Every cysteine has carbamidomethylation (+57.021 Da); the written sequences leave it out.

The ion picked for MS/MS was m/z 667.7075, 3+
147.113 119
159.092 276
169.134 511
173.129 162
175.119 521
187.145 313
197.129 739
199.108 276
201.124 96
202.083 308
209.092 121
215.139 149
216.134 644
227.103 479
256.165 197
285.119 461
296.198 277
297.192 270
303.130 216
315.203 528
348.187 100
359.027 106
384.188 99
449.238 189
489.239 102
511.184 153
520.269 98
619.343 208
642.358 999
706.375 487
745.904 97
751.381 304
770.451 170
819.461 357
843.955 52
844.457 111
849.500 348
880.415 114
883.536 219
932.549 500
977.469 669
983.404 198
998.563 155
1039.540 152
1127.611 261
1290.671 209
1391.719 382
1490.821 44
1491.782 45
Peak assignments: y1 (175.12) | y5 (642.36) | y6 (770.45) | y7 (883.54) | y8 (998.56) | y9 (1127.61) | y10 (1290.67) | y11 (1391.72) | y12^2 (745.90) | y14^2 (843.96) | b2 (216.13) | b3 (315.20) | b5^2 (256.17) | b2-NH3 (199.11) | b3-H2O (297.19) | int. VPV (296.20)
Best match: SKVPVVTYEDLKPEIQR - 99%
Formula: C90H149N23O28
Calculated mass: 2000.0942 Da
Cleavages seen: 11 of 16
Stretches of unproven order: S1-K2, P4-V5, P13-Q16
Likely co-fragmented peptide: SNTVLLSGLTGSGK (2+), giving y1 (147.11) | b2 (202.08) | b3 (303.13) | y4 (348.19) | y5 (449.24) | y7 (619.34) | y8 (706.38) | y9 (819.46)

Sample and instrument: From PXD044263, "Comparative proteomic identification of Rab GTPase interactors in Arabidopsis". Sample from Arabidopsis thaliana. Conditions of this sample: strain: Col-0; material: roots; treatment: naphthyl acetic acid; dose: 5 µM; time: 3 days after treatment (17 days growth); medium: 0.3x Murashige and Skoog, 1% sucrose, liquid; extract: anti-GFP co-immunoprecipitation of crosslinked microsomes. The sample was digested using trypsin. Tandem mass spectra were obtained on Q Exactive.